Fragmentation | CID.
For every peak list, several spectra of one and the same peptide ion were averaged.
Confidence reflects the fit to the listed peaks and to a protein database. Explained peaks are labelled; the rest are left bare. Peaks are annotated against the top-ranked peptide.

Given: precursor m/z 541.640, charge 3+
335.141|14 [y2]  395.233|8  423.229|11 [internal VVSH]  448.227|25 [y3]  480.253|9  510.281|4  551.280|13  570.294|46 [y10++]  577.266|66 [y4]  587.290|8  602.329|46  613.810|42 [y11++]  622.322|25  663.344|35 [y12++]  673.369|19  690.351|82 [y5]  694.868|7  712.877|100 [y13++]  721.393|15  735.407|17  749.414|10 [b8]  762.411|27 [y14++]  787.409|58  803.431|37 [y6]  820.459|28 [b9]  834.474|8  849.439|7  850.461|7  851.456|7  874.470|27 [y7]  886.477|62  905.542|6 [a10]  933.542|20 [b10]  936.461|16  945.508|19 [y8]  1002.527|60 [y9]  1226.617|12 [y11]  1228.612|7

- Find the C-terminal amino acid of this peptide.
  R, arginine.

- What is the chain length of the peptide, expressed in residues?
  Residues: 15.

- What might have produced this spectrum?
  VVVVSHGAAILELC[+57.0215]R, very high

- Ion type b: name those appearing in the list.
  b8, b9 and b10.

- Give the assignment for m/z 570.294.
  It is y10++ at m/z 570.294: the last 10 residues (HGAAILELCR), charge 2+.

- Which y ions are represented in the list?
  y2, y3, y4, y5, y6, y7, y8, y9, y10, y11, y12, y13 and y14.